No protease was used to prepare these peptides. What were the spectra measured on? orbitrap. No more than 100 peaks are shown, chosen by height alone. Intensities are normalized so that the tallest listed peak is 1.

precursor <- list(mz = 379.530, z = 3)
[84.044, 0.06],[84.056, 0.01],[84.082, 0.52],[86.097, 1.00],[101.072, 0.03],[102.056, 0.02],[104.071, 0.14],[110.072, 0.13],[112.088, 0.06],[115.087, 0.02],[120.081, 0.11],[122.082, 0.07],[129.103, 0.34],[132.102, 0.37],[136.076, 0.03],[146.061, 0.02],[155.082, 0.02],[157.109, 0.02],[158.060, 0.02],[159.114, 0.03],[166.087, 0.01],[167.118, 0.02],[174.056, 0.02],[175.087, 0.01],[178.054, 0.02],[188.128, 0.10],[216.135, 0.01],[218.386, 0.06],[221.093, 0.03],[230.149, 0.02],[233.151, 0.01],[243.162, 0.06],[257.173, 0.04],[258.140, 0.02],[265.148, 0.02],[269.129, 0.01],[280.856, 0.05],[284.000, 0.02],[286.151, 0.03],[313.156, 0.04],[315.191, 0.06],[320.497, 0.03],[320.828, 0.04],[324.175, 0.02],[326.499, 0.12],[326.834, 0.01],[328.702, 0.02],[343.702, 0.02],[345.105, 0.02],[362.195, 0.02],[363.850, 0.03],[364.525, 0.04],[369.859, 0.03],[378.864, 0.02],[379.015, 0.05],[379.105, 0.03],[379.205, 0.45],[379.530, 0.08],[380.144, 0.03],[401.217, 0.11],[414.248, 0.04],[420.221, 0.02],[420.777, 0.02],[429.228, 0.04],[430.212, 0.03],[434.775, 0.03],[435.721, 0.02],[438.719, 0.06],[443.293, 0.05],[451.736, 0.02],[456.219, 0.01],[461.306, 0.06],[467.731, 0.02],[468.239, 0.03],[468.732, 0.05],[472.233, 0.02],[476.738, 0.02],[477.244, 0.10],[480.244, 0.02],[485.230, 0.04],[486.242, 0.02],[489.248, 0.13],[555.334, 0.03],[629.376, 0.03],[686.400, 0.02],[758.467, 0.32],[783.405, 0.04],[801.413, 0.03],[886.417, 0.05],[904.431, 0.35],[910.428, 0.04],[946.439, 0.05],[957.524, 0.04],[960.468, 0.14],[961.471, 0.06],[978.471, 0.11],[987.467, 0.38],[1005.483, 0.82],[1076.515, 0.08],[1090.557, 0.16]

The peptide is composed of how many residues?
Peptide length = 10 residues.

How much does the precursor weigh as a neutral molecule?
Mass (neutral) 1135.568 Da, computed as (m/z − 1.00728) × 3.

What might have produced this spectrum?
REKSKGDCTI
Probability correct: 0.99
Alternatives: -

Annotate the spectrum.
  84.044 immonium E-H2O
  84.082 immonium K-NH3
  86.097 immonium L/I
  102.056 immonium E
  112.088 immonium R-NH3
  132.102 y1
  216.135 internal KS
  233.151 y2
  269.129 b2-NH3
  286.151 b2
  315.191 b5++
  343.702 b6++
  379.530 p+++
  401.217 b7++
  414.248 b3
  629.376 b5
  686.400 b6
  783.405 b7-H2O
  886.417 b8-H2O
  904.431 b8
  987.467 b9-H2O
  1005.483 b9

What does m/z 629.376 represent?
m/z 629.376: b5, the first 5 residues (REKSK), charge 1+.

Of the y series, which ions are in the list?
y1 and y2.

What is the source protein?
CDK5 regulatory subunit-associated protein 2 (CDK5RAP2, Q96SN8), residues 427 to 436.